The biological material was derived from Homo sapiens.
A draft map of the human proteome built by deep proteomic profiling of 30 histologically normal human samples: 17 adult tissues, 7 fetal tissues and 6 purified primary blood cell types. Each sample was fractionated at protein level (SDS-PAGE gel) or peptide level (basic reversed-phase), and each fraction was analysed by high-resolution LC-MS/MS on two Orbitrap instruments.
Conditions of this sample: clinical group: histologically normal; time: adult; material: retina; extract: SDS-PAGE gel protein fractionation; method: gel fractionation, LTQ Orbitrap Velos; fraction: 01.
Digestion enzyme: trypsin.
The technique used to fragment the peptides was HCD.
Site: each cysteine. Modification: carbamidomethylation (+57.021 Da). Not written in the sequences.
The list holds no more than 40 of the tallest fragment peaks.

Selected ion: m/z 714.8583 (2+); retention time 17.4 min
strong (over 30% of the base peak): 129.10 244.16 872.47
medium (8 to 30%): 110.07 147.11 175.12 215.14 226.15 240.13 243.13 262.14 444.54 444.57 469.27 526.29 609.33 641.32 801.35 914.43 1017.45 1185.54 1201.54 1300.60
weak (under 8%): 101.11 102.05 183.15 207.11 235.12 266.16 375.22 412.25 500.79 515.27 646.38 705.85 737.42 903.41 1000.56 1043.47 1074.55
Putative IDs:
- KVGTEICN(deam)GGPAPK - 0.99
Elemental formula: C60H101N17O21S
Precursor mass error: -4.1 ppm
Intensity explained: 54%
Neutral mass: 1427.702 Da
Interpreted peaks:
129.10,y1-H2O
244.16,y2
1201.54,y12
526.29,y6
801.35,y8
1185.54,b12
1300.60,y13
1017.45,b10
914.43,y9
641.32,y7
147.11,y1
226.15,y2-H2O
469.27,y5
705.85,precursor-H2O^2+
1043.47,y10
412.25,y4
101.11,a1
515.27,b5
903.41,b8
102.05,imm. E